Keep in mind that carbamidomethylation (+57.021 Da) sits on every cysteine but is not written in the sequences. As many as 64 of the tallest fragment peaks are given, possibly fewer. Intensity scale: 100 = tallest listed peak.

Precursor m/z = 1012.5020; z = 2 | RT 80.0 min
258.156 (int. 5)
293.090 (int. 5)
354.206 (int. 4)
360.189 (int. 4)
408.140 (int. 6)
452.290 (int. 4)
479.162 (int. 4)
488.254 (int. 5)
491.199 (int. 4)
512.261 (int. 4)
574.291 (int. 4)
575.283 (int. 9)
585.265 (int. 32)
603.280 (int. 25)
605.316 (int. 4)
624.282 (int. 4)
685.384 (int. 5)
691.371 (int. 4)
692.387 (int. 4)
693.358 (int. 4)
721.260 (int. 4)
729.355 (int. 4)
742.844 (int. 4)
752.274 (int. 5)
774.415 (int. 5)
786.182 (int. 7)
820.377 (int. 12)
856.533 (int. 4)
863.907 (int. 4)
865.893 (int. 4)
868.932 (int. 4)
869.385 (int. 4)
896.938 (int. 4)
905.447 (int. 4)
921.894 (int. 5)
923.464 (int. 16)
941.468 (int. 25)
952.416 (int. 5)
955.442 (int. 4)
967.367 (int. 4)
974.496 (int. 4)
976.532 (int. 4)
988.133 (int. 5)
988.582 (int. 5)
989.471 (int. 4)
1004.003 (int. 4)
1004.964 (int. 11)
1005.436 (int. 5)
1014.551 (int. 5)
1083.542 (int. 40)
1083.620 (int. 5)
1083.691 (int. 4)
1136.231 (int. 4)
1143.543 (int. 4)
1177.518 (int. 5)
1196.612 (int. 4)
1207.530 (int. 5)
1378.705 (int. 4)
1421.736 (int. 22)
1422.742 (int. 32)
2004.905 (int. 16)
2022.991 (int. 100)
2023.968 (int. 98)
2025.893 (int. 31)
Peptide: TLCDLPQLPPDVTGSPWK
Match confidence: 0.90
Modified residues: only the fixed ones
Calculated monoisotopic mass: 2023.0085 Da
Mass error: -9.4 ppm
Intensity explained: 33%
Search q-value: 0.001
Protein match: Complement component C7 (c7a, A0A6P6P9D4)
Position in protein: 678-695
Measured neutral mass: 2022.989 Da
Matched peaks: y5 at 574.291, a5 at 575.283, b5-H2O at 585.265, b5 at 603.280, y7 at 774.415, y16-NH3²⁺ at 896.938, y16²⁺ at 905.447, b8-H2O at 923.464, b8 at 941.468, p-NH3²⁺ at 1004.003, y10 at 1083.542, y11 at 1196.612, y13 at 1421.736, y13 isotope at 1422.742

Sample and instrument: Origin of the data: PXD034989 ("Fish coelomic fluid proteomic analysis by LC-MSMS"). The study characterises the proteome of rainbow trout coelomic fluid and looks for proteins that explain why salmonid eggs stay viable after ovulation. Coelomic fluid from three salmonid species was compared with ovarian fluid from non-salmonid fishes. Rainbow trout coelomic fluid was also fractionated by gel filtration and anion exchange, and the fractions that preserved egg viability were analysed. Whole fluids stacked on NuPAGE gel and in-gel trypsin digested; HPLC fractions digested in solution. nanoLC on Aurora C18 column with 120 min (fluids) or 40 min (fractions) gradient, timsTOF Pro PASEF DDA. Digestion enzyme: trypsin. MS/MS acquired on timsTOF Pro.